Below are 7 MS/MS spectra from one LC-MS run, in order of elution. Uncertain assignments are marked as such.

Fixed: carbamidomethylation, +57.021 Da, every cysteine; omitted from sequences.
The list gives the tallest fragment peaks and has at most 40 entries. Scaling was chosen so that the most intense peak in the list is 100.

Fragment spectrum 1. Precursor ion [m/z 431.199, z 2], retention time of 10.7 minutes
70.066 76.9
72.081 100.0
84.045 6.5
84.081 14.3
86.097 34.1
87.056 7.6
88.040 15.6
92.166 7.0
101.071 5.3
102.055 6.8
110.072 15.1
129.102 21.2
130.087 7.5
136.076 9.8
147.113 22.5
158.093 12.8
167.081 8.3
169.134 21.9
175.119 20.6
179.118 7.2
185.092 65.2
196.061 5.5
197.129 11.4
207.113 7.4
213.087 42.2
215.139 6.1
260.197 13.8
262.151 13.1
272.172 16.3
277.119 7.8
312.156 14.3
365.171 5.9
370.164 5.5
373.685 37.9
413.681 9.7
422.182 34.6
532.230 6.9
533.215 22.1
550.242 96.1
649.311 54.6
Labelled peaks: 175.119 is y1, 262.151 is y2, 422.182 is y3, 550.242 is y4, 649.311 is y5, 373.685 is y6^2, 213.087 is b2, 312.156 is b3, 158.093 is y1-NH3, 532.230 is y4-H2O, 533.215 is y4-NH3, 365.171 is y6-NH3^2, 88.040 is a1, 185.092 is a2, 169.134 is internal PV-CO, 197.129 is internal PV, 70.066 is imm. P, 72.081 is imm. V, 84.045 is imm. Q-NH3, 101.071 is imm. Q
Matches:
* DPVQCSR	99%
Calculated mass: 860.3811 Da; Intensity explained: 74%

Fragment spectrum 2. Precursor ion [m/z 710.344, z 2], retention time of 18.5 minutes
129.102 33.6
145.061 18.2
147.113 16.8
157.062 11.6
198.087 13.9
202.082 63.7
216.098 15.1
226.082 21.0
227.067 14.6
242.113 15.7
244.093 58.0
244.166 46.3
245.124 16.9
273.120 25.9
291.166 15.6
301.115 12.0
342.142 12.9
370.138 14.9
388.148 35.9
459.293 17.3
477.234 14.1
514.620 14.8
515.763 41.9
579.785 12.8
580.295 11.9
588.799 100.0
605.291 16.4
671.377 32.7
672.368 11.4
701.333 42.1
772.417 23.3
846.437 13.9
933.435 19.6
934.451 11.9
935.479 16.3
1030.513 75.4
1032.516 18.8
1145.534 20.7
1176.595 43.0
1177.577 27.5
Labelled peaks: 147.113 is y1, 244.166 is y2, 459.293 is y4, 671.377 is y6, 772.417 is y7, 935.479 is y8, 1176.595 is y11, 588.799 is y11^2, 244.093 is b2, 129.102 is y1-H2O, 226.082 is b2-H2O, 227.067 is b2-NH3, 216.098 is a2, 701.333 is p-H2O^2, 242.113 is internal PGS
Matches:
* QDPGSYTPDSKPK	99%
Calculated mass: 1418.6678 Da; Intensity explained: 47%
Looks chimeric with: SGGADPSLQQGEGSK [z=2] - 145.061 is b2, 202.082 is b3, 273.120 is b4, 291.166 is y3, 388.148 is b5, 477.234 is y5, 605.291 is y6, 846.437 is y8, 1030.513 is y10

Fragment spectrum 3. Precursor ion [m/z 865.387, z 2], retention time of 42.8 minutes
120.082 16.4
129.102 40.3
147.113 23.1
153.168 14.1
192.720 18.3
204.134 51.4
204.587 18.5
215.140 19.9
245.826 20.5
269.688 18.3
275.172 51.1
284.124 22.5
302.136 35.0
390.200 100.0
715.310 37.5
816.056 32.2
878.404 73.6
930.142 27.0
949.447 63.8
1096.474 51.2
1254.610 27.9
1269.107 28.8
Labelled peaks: 147.113 is y1, 204.134 is y2, 275.172 is y3, 390.200 is y4, 878.404 is y9, 949.447 is y10, 1096.474 is y11, 302.136 is b3, 129.102 is y1-H2O, 284.124 is b3-H2O, 120.082 is imm. F
Matches:
* VSDFGQM(ox)ASGMNVDAGK	99%
Calculated mass: 1728.7447 Da; Intensity explained: 67%

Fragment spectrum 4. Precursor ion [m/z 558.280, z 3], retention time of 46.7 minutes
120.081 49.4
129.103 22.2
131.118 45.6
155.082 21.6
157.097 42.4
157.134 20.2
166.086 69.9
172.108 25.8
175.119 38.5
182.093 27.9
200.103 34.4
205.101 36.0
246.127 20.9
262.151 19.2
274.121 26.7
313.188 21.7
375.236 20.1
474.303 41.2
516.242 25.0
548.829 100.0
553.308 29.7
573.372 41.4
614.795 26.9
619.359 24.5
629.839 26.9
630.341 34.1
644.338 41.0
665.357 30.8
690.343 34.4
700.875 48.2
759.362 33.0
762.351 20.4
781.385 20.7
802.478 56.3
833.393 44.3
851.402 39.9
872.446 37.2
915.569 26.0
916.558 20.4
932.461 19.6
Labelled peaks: 175.119 is y1, 690.343 is y6, 614.795 is y10^2, 205.101 is a2
Matches:
* TMVLHCQLSAEEVR	60%
* another sequence or form	40%

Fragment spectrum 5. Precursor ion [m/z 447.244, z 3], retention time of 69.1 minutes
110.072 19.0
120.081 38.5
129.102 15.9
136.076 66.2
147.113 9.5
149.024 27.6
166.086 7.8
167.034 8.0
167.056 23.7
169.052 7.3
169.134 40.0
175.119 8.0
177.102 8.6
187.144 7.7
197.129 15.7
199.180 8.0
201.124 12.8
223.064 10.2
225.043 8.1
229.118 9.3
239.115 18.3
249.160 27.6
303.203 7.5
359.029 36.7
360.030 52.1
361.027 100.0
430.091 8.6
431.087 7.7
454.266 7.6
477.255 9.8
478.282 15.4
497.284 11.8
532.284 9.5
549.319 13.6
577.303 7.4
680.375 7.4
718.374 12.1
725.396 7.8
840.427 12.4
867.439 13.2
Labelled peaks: 147.113 is y1, 532.284 is y4, 867.439 is y7, 129.102 is y1-H2O, 249.160 is a2, 110.072 is imm. H, 120.081 is imm. F, 136.076 is imm. Y
Matches:
* LYPVTSFFTHK	90%
Calculated mass: 1338.6972 Da; Intensity explained: 27%

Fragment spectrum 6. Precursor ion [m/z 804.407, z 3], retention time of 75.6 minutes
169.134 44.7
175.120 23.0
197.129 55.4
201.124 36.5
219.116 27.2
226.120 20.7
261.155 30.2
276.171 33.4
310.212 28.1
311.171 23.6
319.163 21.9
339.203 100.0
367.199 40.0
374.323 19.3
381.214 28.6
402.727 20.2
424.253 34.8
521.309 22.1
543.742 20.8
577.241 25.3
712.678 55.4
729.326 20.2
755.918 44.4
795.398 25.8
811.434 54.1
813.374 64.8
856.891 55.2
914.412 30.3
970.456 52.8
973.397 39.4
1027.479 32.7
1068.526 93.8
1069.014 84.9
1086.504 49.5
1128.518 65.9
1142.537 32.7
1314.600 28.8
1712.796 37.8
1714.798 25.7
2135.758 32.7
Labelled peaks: 319.163 is y3, 577.241 is y5, 813.374 is y7, 973.397 is y8, 1086.504 is y9, 543.742 is y9^2, 1314.600 is y11, 1712.796 is y15, 856.891 is y15^2, 970.456 is y17^2, 1068.526 is y19^2, 712.678 is y19^3, 276.171 is b2, 310.212 is internal PVL, 424.253 is internal PVLN, 521.309 is internal PVLNP
Matches:
* KFPVLNPATEEVICHVEEGDK	90%
Calculated mass: 2410.1839 Da; Intensity explained: 42%

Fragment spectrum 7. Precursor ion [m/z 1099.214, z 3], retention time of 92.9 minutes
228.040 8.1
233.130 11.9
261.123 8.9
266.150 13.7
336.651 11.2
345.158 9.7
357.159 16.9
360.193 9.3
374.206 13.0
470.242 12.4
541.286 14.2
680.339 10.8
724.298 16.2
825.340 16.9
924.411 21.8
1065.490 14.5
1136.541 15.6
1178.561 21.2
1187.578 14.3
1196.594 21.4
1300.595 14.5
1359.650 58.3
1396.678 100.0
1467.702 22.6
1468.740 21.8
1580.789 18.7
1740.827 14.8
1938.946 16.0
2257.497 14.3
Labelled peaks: 724.298 is y6, 825.340 is y7, 924.411 is y8, 1136.541 is y10, 1396.678 is y12, 1467.702 is y13, 1580.789 is y14, 1740.827 is y15, 1196.594 is b13, 1359.650 is b14, 680.339 is b14^2, 1065.490 is b12-H2O, 1178.561 is b13-H2O, 233.130 is internal YP-CO, 261.123 is internal YP, 345.158 is internal CLA, 357.159 is internal PVC, 360.193 is internal YPV, 374.206 is internal IYP, 470.242 is internal PVCL
Matches:
* ATPSAGHLSSSSIYPVCLAPYLVVTTCSDNK	90%
Calculated mass: 3294.5901 Da; Intensity explained: 77%

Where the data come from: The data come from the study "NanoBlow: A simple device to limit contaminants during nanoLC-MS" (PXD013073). In terms of species, the sample is from Mus musculus. Digest: trypsin. Setup: Q Exactive, HCD.